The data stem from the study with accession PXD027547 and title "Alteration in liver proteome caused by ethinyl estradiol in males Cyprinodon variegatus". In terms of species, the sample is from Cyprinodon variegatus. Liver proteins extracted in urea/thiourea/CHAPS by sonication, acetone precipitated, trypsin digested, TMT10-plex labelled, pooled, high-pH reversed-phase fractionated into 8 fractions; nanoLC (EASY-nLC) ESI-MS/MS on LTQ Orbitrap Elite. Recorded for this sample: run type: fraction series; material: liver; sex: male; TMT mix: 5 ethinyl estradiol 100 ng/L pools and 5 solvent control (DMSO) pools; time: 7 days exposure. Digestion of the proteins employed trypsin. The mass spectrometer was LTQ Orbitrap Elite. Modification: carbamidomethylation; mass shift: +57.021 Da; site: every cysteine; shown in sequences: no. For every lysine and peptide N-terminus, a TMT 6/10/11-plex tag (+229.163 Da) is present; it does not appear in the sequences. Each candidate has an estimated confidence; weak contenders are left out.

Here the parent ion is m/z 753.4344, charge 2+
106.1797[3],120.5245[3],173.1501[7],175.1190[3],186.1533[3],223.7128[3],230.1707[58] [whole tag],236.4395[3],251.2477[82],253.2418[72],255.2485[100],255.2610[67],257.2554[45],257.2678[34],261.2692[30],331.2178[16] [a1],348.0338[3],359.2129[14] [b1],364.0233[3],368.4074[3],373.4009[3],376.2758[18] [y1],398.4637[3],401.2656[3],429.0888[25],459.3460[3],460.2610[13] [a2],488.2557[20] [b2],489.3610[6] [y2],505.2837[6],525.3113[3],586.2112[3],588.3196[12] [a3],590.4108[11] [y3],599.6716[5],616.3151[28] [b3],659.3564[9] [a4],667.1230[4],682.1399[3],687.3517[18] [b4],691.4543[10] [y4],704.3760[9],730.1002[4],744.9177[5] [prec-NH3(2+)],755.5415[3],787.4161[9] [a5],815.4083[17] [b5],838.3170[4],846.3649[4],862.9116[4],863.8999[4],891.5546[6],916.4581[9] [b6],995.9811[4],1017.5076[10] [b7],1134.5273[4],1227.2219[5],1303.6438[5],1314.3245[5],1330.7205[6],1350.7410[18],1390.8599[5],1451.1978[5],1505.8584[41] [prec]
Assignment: EEQAQTTLK
Certainty: very strong, 99%
PTMs: only the fixed ones | Molecular formula: C59[13C]8H114N14[15N]2O22 | Monoisotopic mass: 1504.8503 Da | Mass error: +2.6 ppm | Share of listed intensity explained: 34% | Bond coverage: 8 of 8 | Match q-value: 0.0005 | Stretches of unproven order: none